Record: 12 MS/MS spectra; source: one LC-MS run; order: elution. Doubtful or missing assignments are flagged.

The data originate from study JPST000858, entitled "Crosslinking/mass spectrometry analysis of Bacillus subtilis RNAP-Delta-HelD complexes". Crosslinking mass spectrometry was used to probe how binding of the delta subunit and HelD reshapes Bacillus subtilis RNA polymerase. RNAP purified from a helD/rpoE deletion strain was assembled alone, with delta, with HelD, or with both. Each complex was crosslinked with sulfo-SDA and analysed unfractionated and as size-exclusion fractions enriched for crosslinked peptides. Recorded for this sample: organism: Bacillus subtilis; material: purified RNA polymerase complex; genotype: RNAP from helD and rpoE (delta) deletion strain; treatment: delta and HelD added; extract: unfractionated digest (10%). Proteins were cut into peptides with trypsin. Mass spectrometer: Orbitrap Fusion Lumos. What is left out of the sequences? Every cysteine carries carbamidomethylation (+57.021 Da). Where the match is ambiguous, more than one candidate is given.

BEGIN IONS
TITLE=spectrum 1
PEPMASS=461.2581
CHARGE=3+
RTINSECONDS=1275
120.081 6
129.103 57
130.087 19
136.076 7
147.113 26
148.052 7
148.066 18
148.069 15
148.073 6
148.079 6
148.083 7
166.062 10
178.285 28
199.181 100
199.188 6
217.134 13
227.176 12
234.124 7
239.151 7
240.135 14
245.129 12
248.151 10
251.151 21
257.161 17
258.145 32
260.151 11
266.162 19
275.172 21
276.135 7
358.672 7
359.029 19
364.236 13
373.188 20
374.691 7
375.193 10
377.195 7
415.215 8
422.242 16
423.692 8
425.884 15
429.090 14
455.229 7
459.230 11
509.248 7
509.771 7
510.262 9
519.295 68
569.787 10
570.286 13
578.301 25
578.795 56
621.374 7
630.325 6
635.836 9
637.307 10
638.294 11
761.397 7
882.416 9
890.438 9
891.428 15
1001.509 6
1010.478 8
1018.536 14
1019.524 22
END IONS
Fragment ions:
y1 +K: 147.113
y2 +Q: 275.172
y3 +F: 422.242
y4 +P: 519.295
y4^2+: 260.151
y6 +NQ: 761.397
y7 +E: 890.438
y8 +K: 1018.536
y8^2+: 509.771
y9^2+ +H: 578.301
b2 +LI: 227.176
b3 +H: 364.236
b5 +KE: 621.374
y1-H2O: 129.103
y1-NH3: 130.087
y2-H2O: 257.161
y2-NH3: 258.145
y5-NH3: 630.325
y8-NH3: 1001.509
y9-NH3^2+: 569.787
a2: 199.181
int PF-CO: 217.134
int PF: 245.129
int IH: 251.151
int HK: 266.162
int FQ: 276.135
int QPF: 373.188
int HKEN: 509.248
immonium F: 120.081
y9-NH3^2+ isotope: 570.286
Best hit: LIHKENQPFQK - almost certain, 99%
Measured neutral mass: 1380.752 Da

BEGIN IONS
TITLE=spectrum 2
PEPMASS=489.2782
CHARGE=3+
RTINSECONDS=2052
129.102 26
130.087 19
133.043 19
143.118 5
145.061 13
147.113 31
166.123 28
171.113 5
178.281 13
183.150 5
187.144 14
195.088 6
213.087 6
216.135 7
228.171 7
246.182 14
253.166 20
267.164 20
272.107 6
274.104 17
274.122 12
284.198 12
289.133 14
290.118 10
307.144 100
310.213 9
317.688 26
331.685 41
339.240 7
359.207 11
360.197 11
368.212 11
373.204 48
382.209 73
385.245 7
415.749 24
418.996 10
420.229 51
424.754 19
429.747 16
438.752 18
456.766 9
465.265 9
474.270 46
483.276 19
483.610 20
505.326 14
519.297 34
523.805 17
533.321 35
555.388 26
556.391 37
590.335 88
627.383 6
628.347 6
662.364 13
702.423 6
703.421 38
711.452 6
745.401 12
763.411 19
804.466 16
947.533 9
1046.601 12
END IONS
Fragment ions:
y1 +K: 147.113
y3 +CL: 420.229
y4 +I: 533.321
y4^2+: 267.164
y5 +G: 590.335
y6 +I: 703.421
y7 +T: 804.466
b6: 662.364
b6^2+: 331.685
b7 +T: 763.411
b7^2+: 382.209
b8^2+ +I: 438.752
b10 +GI: 1046.601
b10^2+: 523.805
y1-H2O: 129.102
y1-NH3: 130.087
b7-H2O: 745.401
b7-H2O^2+: 373.204
b8-H2O^2+: 429.747
p-H2O^3+: 483.276
p-NH3^3+: 483.610
int IG-CO: 143.118
int IG: 171.113
int IC: 274.122
int IGI: 284.198
int LTIG: 385.245
immonium C(cam): 133.043
Best hit: KFAAMLTIGICLK - less likely, 35%; or KFAAMLITGILCK - less likely, 20%; or KFAAMLITGICLK - less likely, 20%; or another sequence or form - less likely, 25%
These differ by one swap of neighbours.
Measured neutral mass: 1464.813 Da

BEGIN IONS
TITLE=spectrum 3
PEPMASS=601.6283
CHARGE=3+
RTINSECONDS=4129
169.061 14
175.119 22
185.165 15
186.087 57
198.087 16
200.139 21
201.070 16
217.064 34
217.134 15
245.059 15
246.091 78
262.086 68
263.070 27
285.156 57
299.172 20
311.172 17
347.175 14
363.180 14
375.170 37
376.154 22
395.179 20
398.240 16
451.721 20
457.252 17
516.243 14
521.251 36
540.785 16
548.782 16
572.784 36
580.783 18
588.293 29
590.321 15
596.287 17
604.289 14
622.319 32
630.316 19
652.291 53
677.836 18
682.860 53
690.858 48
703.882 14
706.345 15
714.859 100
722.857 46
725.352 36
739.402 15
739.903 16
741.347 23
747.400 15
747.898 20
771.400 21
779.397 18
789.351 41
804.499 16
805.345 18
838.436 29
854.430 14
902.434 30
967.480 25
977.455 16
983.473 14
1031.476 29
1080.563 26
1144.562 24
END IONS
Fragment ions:
y1 +R: 175.119
y5: 521.251
y6 +M: 652.291
y7 +H: 789.351
y7^2+: 395.179
y8 +L: 902.434
y8^2+: 451.721
y9 +E: 1031.476
y9^2+: 516.243
y10 +L: 1144.562
y10^2+: 572.784
y11^2+ +V: 622.319
y13^2+ +GQ: 714.859
y14^2+ +I: 771.400
b2 +M[Oxidation]N: 262.086
b3 +I: 375.170
y5-CH4SO: 457.252
y6-CH4SO: 588.293
y7-CH4SO: 725.352
y7-CH4SO^2+: 363.180
y8-CH4SO: 838.436
y9-CH4SO: 967.480
y10-CH4SO: 1080.563
y10-CH4SO^2+: 540.785
y11-CH4SO^2+: 590.321
y12-NH3^2+: 677.836
y13-CH4SO^2+: 682.860
y13-NH3^2+: 706.345
y14-CH4SO^2+: 739.402
b2-CH4SO: 198.087
b2-NH3: 245.059
b3-CH4SO: 311.172
a3: 347.175
int NIG: 285.156
int IGQ: 299.172
int IGQV: 398.240
y14-CH4SO^2+ isotope: 739.903
Best hit: M[Oxidation]NIGQVLELHMGM[Oxidation]AAR - almost certain, 98%
Measured neutral mass: 1801.863 Da

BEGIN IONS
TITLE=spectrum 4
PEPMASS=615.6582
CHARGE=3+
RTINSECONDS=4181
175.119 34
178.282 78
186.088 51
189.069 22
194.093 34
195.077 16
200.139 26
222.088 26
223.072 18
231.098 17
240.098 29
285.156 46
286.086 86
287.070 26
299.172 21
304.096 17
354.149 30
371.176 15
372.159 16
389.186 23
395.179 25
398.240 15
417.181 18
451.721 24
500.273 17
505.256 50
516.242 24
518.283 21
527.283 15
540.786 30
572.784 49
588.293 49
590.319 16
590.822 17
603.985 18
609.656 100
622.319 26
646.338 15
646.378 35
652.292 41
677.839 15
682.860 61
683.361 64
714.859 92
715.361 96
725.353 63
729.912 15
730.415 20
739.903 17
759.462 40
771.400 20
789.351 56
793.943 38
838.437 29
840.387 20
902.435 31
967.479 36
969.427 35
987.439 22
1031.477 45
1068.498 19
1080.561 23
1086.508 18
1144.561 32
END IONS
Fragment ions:
y4: 518.283
y5 +K: 646.378
y6 +L: 759.462
y12^2+: 729.912
y13^2+ +Q: 793.943
b8: 987.439
b9 +V: 1086.508
y4-H2O: 500.273
b6-H2O: 725.353
b7-H2O: 840.387
b8-H2O: 969.427
b9-H2O: 1068.498
a2: 231.098
p-H2O^3+: 609.656
y12^2+ isotope: 730.415
Best hit: EEQSRIDEVLKELEK - highly likely, 90%
Measured neutral mass: 1843.953 Da

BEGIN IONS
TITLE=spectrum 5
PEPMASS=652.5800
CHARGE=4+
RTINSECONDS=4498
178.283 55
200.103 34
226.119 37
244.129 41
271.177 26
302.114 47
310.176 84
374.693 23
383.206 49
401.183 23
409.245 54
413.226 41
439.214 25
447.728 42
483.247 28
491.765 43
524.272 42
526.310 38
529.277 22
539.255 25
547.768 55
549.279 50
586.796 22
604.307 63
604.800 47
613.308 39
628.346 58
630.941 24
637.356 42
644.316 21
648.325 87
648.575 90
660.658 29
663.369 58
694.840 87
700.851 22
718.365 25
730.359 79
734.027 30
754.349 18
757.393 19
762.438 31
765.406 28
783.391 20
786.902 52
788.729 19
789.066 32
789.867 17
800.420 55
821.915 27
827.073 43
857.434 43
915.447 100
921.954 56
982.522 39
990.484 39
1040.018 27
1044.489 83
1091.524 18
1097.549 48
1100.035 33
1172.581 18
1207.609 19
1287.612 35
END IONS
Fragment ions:
y2 +YK: 310.176
y3 +V: 409.245
y4 +D: 524.272
y5 +L: 637.356
y6 +Y: 800.420
y7 +D: 915.447
y8 +E: 1044.489
y9 +K: 1172.581
y9^2+: 586.796
y10 +D: 1287.612
y11^2+ +L: 700.851
y12^2+ +L: 757.393
y13^2+ +E: 821.915
y14^2+ +A: 857.434
y15^2+ +E: 921.954
y16^2+ +H: 990.484
y16^3+: 660.658
y17^2+ +V: 1040.018
y19^3+ +WV: 788.729
y20^3+ +D: 827.073
b2 +KD: 244.129
b4 +WV: 529.277
b5 +V: 628.346
b6 +H: 765.406
b6^2+: 383.206
b7^2+ +E: 447.728
b8^2+ +A: 483.247
b9^2+ +E: 547.768
b10 +L: 1207.609
b10^2+: 604.307
b12^2+ +LD: 718.365
b18^2+: 1100.035
y6-NH3: 783.391
b2-H2O: 226.119
b6-NH3^2+: 374.693
b7-NH3^2+: 439.214
b9-NH3^2+: 539.255
b18-NH3^2+: 1091.524
p-NH3^4+: 648.325
int DW: 302.114
int DWV: 401.183
p-NH3^4+ isotope: 648.575
y19^3+ isotope: 789.066
Best hit: KDWVVHEAELLDKEDYLDVYK - almost certain, 99%
Measured neutral mass: 2606.291 Da

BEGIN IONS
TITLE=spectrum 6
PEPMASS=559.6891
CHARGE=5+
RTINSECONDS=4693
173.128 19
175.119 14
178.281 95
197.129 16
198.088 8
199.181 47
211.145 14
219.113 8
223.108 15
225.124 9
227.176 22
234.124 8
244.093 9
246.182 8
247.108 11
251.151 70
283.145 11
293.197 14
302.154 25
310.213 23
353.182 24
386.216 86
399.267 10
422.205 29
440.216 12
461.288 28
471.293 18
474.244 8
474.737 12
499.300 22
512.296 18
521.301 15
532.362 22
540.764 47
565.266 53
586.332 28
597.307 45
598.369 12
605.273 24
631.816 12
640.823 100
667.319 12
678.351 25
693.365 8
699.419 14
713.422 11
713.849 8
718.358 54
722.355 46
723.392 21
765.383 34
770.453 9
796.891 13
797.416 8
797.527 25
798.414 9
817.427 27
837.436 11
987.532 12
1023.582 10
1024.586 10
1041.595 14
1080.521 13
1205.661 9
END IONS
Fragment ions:
y1 +R: 175.119
y3 +PN: 386.216
y4 +I: 499.300
y5 +S: 586.332
y6 +H: 723.392
y7 +N: 837.436
y9 +DQ: 1080.521
y9^2+: 540.764
y10^2+ +L: 597.307
y11^2+ +S: 640.823
y12^2+ +Y: 722.355
b2 +LI: 227.176
b6: 713.422
b9 +IQS: 1041.595
b9^2+: 521.301
y8-H2O^2+: 474.244
y8-NH3^2+: 474.737
y11-H2O^2+: 631.816
b3-H2O: 310.213
b9-H2O: 1023.582
b9-H2O^2+: 512.296
a2: 199.181
int IP: 211.145
int DQ: 244.093
b9-H2O isotope: 1024.586
Best hit: LITKEQIQSYFYSLDQNHSIPNR - almost certain, 99%
Measured neutral mass: 2793.409 Da

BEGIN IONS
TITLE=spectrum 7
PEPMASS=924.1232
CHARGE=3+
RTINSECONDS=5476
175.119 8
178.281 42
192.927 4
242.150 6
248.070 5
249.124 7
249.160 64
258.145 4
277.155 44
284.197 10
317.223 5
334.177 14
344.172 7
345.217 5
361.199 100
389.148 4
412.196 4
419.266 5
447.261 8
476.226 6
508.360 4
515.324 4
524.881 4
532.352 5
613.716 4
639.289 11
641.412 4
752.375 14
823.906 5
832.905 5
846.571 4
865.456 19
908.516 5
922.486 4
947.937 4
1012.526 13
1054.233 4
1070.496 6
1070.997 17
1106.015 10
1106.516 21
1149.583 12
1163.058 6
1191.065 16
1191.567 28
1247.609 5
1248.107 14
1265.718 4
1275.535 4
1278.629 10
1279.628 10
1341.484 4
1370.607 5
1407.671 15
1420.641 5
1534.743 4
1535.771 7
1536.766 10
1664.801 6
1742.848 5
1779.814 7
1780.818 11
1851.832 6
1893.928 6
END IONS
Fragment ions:
y1 +R: 175.119
y2 +W: 361.199
y3 +D: 476.226
y4 +Y: 639.289
y5 +I: 752.375
y6 +L: 865.456
y7 +F: 1012.526
y8 +H: 1149.583
y9 +E: 1278.629
y10 +E: 1407.671
y11 +K: 1535.771
y12 +E: 1664.801
y12^2+: 832.905
y16^2+: 1070.496
y17^2+ +A: 1106.015
y19^2+ +GL: 1191.065
y20^2+ +I: 1247.609
b2 +IY: 277.155
b4 +IG: 447.261
y2-NH3: 344.172
y12-H2O^2+: 823.906
a2: 249.160
a4: 419.266
int GLA: 242.150
int SC: 248.070
int EK: 258.145
int IGL: 284.197
int YIG: 334.177
int CLD: 389.148
y17^2+ isotope: 1106.516
y19^2+ isotope: 1191.567
y9 isotope: 1279.628
y11 isotope: 1536.766
Best hit: IYIGLASCLDEKEEHFLIYDWR - almost certain, 99%
Measured neutral mass: 2769.348 Da

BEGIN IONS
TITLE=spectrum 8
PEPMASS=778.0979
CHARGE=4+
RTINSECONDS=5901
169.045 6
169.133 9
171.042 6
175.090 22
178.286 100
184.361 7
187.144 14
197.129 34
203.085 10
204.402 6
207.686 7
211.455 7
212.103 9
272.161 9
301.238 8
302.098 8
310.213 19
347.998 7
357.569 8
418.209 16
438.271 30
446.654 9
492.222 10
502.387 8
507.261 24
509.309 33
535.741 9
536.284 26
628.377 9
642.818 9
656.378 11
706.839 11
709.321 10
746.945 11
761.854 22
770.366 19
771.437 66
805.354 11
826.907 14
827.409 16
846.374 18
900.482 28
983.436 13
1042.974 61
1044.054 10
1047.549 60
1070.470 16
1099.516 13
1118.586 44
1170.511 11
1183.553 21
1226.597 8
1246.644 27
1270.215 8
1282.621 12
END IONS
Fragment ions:
y4: 507.261
y6 +SD: 709.321
y7 +H: 846.374
y8 +H: 983.436
y8^2+: 492.222
y9 +S: 1070.470
y9^2+: 535.741
y10 +L: 1183.553
y11 +V: 1282.621
y13^2+ +QE: 770.366
y14^2+ +L: 826.907
y18^2+: 1042.974
y19^2+ +I: 1099.516
b2 +AM: 203.085
y13-NH3^2+: 761.854
a2: 175.090
int TIG: 272.161
int GDE: 302.098
y14^2+ isotope: 827.409
Best hit: AMFNTDMTIGDEMLQEVLSHHSDTQMK - highly likely, 90%
Measured neutral mass: 3108.362 Da

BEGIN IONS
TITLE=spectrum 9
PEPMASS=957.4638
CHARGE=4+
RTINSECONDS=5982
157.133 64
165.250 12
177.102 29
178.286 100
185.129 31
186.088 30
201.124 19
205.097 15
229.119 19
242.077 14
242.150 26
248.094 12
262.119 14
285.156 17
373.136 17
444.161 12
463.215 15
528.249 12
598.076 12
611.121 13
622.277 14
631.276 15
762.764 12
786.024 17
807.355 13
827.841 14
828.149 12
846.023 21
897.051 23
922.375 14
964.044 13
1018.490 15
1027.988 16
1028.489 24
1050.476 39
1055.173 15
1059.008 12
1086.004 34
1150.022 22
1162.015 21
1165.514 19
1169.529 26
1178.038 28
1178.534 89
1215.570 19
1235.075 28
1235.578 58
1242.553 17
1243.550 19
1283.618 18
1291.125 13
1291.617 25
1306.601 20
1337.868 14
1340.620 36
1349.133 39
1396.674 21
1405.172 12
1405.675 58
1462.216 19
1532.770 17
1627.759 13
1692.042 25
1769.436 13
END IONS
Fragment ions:
y4: 463.215
y7 +NTE: 807.355
y8 +D: 922.375
y9 +K: 1050.476
y10 +D: 1165.514
y17^2+: 1027.988
y20^2+ +GEN: 1178.038
y22^2+ +LI: 1291.125
y24^2+ +LD: 1405.172
b2 +AL: 185.129
b3 +G: 242.150
b10: 1018.490
y11-NH3^2+: 631.276
y20-NH3^2+: 1169.529
y24-NH3^2+: 1396.674
a2: 157.133
int GFG: 262.119
int DQE: 373.136
y17^2+ isotope: 1028.489
y22^2+ isotope: 1291.617
Best hit: ALGFGSDQEILDLIGENEYLRNTLDKDNTENSDK - highly likely, 90%
Measured neutral mass: 3825.826 Da

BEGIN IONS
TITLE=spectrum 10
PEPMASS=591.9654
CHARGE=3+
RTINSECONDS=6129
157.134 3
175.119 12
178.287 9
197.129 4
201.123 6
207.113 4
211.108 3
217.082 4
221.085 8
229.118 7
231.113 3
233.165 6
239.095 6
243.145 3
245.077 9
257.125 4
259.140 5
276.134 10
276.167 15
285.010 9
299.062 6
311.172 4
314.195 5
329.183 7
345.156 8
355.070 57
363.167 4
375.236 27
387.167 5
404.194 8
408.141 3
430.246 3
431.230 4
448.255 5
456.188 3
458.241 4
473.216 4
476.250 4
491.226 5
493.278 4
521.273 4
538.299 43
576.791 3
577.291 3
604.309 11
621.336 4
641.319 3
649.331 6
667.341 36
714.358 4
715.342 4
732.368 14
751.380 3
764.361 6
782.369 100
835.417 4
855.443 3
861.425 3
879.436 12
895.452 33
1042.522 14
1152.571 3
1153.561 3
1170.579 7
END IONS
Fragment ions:
y1 +R: 175.119
y2 +T: 276.167
y3 +V: 375.236
y4 +Y: 538.299
y5 +E: 667.341
y6 +D: 782.369
y7 +I: 895.452
y8 +F: 1042.522
y9 +Q: 1170.579
b4: 329.183
b5 +F: 476.250
b6 +Q: 604.309
b7 +Q: 732.368
b8 +F: 879.436
y2-NH3: 259.140
y4-NH3: 521.273
y5-H2O: 649.331
y6-H2O: 764.361
y9-H2O: 1152.571
y9-NH3: 1153.561
y9-H2O^2+: 576.791
b4-H2O: 311.172
b5-H2O: 458.241
b7-H2O: 714.358
b7-NH3: 715.342
b8-H2O: 861.425
a5: 448.255
int LS: 201.123
int DE-CO: 217.082
int ID: 229.118
int DE: 245.077
int QQ: 257.125
int FQ: 276.134
int SFQ-H2O: 345.156
int SFQ: 363.167
int FQQ: 404.194
int DEY: 408.141
int SFQQ: 491.226
y9-H2O^2+ isotope: 577.291
Best hit: AGLSFQQFIDEYVTR - almost certain, 99%
Measured neutral mass: 1772.874 Da

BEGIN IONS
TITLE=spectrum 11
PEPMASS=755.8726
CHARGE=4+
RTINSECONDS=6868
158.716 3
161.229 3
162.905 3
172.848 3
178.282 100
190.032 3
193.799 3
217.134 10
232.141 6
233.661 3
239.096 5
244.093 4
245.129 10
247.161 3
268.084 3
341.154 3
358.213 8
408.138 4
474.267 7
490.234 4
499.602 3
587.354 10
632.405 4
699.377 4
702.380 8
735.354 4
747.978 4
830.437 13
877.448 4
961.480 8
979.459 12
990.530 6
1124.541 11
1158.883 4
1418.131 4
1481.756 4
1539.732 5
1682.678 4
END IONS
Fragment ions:
y2 +GR: 232.141
y4 +IE: 474.267
y5 +L: 587.354
y6 +D: 702.380
y7 +Q: 830.437
y8 +M: 961.480
y9 +Y: 1124.541
y12 +PFL: 1481.756
b8: 877.448
b9 +L: 990.530
b14: 1539.732
int PFL: 358.213
int YED: 408.138
Best hit: SAFTDNKLLYEDAAPFLYMQDLIEGR - highly likely, 90%
Measured neutral mass: 3019.461 Da

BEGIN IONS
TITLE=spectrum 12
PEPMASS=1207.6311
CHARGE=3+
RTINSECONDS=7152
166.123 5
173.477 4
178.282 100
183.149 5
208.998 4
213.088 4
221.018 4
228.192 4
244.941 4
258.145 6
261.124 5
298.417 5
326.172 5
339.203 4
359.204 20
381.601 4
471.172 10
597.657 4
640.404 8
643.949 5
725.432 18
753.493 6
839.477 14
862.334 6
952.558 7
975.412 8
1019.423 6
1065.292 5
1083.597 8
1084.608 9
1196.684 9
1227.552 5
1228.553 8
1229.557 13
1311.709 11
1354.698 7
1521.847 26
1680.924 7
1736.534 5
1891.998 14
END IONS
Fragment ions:
y3 +PSR: 359.204
y7: 725.432
y8 +N: 839.477
y9 +L: 952.558
y10 +M: 1083.597
y11 +I: 1196.684
y12 +D: 1311.709
y14 +PI: 1521.847
y18: 1891.998
b4-H2O: 339.203
int LPD: 326.172
int PEED: 471.172
y10 isotope: 1084.608
Best hit: GVISRILPEEDM[Oxidation]PYLPDGTPIDIMLNPLGVPSR - highly likely, 90%
Measured neutral mass: 3619.871 Da